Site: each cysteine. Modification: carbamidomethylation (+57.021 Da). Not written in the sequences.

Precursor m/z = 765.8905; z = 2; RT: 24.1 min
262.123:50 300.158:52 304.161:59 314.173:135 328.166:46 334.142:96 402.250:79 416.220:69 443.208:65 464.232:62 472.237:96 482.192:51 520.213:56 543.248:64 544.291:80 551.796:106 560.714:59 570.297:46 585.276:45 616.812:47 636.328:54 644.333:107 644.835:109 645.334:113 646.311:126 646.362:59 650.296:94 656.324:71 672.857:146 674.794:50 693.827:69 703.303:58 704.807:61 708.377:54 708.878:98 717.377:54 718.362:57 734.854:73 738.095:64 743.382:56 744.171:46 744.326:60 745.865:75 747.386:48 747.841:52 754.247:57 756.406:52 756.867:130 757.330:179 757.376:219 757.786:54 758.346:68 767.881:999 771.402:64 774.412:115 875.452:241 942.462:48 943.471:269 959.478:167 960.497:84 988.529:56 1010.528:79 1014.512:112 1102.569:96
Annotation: 402.250 [y3] | 646.311 [y5] | 774.412 [y6] | 875.452 [y7] | 988.529 [y8] | 1102.569 [y9] | 551.796 [y9^2] | 672.857 [y11^2] | 708.377 [y12^2] | 300.158 [b3] | 543.248 [b5] | 656.324 [b6] | 757.376 [b7] | 1014.512 [b9] | 756.406 [y6-18] | 314.173 [internal AIE] | 472.237 [internal KEDV]
Candidate: DAIENLTKEDVQR [confident, 99%]
PTMs: none; Monoisotopic mass: 1529.7686 Da; Error: -1.4 ppm; Explained intensity: 29%; Backbone bonds with an ion: 10 of 12; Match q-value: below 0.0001; Observed mass: 1529.766 Da; Order not fixed by the main ion series: V11-R13

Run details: The biological source of the sample is Flavobacterium sp. F52. Sample details: strain: DSM2064 (UW101); material: whole cells; medium: minimal A medium with xyloglucan. The peptides come from proteins digested with trypsin. Instrument used: Orbitrap Fusion.